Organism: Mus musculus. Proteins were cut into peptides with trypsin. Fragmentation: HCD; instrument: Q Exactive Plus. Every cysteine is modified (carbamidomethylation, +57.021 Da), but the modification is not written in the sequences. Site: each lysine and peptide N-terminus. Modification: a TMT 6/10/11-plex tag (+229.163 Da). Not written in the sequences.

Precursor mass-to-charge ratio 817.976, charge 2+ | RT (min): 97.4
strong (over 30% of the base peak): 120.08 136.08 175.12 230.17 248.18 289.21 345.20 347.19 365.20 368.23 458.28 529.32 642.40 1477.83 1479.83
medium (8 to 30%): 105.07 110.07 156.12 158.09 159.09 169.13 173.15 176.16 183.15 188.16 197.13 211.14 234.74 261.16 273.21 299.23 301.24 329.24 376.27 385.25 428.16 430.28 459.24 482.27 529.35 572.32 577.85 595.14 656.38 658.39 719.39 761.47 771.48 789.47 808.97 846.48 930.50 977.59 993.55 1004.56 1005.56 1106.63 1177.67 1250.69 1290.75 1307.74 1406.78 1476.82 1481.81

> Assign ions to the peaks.
175.12 y1, 385.25 y3, 846.48 y7, 993.55 y8, 1106.63 y9, 1177.67 y10, 1290.75 y11, 345.20 b1, 458.28 b2, 529.32 b3, 642.40 b4, 789.47 b5, 1250.69 b9, 158.09 y1-NH3, 368.23 y3-NH3, 482.27 y4-NH3, 1005.56 b7-H2O, 430.28 a2, 761.47 a5, 808.97 precursor-H2O²⁺, 183.15 internal PI-CO, 211.14 internal PI, 261.16 internal LF, 120.08 imm(F), 230.17 tag ion

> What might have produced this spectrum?
DLALFFSLNPIR
Probability correct: 0.99
Next best: none in contention

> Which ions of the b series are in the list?
b1, b2, b3, b4, b5 and b9.

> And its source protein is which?
WASH complex subunit 4 (Washc4, Q3UMB9), residues 706 to 717.

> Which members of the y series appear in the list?
y1, y3, y7, y8, y9, y10 and y11.

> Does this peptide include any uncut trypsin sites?
Missed cleavages: none.